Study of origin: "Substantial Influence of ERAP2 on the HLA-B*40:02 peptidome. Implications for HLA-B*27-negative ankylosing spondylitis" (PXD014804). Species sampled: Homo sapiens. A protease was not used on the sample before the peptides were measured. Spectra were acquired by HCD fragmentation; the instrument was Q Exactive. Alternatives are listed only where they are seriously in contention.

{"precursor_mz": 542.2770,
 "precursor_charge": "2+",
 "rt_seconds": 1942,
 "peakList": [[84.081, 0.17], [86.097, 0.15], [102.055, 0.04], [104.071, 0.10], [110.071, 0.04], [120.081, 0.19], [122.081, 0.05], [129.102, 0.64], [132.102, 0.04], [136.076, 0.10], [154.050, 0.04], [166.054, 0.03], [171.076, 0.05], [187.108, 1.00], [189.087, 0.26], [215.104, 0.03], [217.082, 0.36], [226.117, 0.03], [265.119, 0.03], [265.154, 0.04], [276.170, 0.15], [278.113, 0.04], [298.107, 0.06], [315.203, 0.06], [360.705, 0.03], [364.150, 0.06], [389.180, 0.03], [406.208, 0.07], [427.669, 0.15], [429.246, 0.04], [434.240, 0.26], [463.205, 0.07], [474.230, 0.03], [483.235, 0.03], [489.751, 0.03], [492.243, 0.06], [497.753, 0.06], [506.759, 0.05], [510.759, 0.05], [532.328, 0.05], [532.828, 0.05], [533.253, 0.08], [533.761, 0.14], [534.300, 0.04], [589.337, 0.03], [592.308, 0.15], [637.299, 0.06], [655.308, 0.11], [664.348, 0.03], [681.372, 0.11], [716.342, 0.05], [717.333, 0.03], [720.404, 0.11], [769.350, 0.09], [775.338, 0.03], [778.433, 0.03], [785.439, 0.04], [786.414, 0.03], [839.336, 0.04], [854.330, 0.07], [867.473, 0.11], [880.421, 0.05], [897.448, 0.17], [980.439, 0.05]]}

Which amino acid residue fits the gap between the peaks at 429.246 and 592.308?
The gap amounts to 163.062; the matching residue is tyrosine (Y) at residue mass 163.063.

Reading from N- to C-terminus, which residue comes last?
Alanine, A.

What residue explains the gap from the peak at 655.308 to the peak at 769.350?
The spacing of 114.042 matches asparagine (N), whose residue mass is 114.043.

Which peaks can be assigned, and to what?
84.081 -> imm. K-NH3, 102.055 -> imm. E, 120.081 -> imm. F, 136.076 -> imm. Y, 187.108 -> y2+, 189.087 -> a2+, 217.082 -> b2+, 276.170 -> FK internal, 278.113 -> YN internal, 315.203 -> y3+, 360.705 -> y6++, 364.150 -> b3+, 406.208 -> KYN internal, 429.246 -> y4+, 434.240 -> y7++, 474.230 -> b4-H2O+, 489.751 -> y8-H2O++, 492.243 -> b4+, 497.753 -> b8++, 533.761 -> precursor-NH3++, 534.300 -> KYNK internal, 592.308 -> y5+, 637.299 -> b5-H2O+, 655.308 -> b5+, 720.404 -> y6+, 769.350 -> b6+, 867.473 -> y7+, 880.421 -> b7-NH3+, 897.448 -> b7+

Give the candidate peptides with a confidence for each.
SEFKYNKPA
Match probability: 0.99

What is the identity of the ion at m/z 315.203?
mz=315.203; ion=y3+; description=the last 3 residues (KPA), charge 1+